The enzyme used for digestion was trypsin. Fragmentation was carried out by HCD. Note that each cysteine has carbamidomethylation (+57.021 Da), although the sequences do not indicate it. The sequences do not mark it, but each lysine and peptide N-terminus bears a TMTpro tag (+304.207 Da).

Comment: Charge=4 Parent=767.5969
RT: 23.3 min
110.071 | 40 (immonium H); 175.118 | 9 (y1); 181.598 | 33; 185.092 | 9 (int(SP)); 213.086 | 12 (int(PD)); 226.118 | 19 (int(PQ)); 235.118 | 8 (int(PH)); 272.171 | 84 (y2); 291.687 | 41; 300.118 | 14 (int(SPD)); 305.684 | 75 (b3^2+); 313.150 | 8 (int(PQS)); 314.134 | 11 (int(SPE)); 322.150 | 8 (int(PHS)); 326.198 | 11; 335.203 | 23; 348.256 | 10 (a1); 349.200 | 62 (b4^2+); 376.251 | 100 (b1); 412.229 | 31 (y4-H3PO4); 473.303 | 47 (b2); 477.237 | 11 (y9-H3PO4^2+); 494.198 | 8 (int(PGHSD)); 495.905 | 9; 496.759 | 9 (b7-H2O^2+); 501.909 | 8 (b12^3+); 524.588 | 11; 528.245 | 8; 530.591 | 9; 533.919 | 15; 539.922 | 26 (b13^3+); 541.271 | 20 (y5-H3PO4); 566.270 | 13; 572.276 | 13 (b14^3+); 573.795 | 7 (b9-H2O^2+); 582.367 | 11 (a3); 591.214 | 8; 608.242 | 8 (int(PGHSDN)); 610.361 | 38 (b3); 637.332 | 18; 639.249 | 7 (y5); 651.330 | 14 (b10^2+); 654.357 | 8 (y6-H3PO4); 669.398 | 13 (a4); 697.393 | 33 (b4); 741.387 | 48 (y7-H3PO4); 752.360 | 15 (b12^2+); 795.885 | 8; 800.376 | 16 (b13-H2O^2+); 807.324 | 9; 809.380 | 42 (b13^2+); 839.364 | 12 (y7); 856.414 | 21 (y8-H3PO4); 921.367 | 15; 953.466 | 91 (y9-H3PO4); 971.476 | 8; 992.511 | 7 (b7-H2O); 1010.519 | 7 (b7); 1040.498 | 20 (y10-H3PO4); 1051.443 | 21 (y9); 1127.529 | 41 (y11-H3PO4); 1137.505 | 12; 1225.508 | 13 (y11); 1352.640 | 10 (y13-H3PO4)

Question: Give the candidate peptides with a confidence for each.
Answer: APHSPESPGHSDNPQSSPDSLEAS[Phospho]PR, probability 0.99

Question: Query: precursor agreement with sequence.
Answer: Theoretical m/z = 767.5983, thus error = -1.8 ppm.

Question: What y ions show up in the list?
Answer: y1, y2, y5, y7, y9 and y11.